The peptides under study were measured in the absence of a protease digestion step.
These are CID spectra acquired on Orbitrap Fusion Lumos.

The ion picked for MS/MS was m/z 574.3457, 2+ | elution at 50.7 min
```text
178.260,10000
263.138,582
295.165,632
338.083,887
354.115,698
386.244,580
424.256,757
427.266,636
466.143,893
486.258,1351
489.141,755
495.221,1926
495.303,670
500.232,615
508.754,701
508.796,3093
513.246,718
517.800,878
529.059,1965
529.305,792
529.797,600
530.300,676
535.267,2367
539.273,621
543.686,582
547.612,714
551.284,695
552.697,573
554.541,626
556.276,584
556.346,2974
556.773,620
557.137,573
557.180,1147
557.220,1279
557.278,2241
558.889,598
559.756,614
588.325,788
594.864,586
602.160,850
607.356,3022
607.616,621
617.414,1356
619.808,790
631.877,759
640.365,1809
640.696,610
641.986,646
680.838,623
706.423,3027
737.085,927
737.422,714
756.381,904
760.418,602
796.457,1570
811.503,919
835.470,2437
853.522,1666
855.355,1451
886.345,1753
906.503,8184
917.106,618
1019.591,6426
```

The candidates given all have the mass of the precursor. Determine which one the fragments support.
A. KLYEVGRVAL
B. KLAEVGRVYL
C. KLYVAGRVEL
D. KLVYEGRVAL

Answer: B
The counts of b and y ions that match are 3 for A, 9 for B, 3 for C and 3 for D.

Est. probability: 99%
Identified fragments: 295.165 y2 | 607.356 y5 | 706.423 y6 | 835.470 y7 | 906.503 y8 | 1019.591 y9 | 853.522 b8 | 427.266 b8++ | 508.796 b9++ | 424.256 b4-H2O | 737.422 b7-NH3